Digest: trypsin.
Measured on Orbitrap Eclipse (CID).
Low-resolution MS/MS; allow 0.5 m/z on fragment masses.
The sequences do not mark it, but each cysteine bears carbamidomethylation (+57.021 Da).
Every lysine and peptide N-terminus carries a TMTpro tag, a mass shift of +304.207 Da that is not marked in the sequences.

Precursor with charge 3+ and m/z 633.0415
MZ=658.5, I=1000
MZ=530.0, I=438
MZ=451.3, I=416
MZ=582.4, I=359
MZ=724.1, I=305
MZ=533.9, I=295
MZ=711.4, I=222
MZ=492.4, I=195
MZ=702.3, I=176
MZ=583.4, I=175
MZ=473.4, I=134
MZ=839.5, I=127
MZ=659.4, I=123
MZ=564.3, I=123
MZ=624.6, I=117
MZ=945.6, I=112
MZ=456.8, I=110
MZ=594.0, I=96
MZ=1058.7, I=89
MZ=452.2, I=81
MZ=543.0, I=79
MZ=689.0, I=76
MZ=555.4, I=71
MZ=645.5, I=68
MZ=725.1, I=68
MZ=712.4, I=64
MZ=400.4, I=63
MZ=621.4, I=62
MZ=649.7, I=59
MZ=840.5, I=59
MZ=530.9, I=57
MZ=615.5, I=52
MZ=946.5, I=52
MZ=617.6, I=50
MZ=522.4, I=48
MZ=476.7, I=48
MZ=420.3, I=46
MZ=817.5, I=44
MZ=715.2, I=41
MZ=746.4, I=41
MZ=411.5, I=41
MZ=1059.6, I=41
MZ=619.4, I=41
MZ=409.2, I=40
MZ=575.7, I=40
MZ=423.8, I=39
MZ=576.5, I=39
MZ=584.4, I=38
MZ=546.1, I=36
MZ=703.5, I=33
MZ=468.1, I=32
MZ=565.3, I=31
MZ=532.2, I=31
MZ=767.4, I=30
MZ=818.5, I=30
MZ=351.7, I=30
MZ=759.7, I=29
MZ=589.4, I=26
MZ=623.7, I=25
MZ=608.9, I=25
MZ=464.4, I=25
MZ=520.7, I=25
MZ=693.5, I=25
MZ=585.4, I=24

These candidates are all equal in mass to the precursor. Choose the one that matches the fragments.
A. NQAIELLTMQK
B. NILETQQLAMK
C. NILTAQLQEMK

Best fit: C
Matched b and y ions: 2 for A, 4 for B and 13 for C.

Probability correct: 99%
Ion assignments:
- 451.3: y1
- 582.4: y2
- 711.4: y3
- 839.5: y4
- 576.5: y7(2+)
- 645.5: b3
- 746.4: b4
- 817.5: b5
- 945.6: b6
- 473.4: b6(2+)
- 1058.7: b7
- 530.0: b7(2+)
- 594.0: b8(2+)
- 658.5: b9(2+)
- 724.1: b10(2+)
- 564.3: y2-H2O
- 452.2: y1 13C
- 583.4: y2 13C
- 712.4: y3 13C
- 818.5: b5 13C
- 840.5: y4 13C
- 946.5: b6 13C
- 1059.6: b7 13C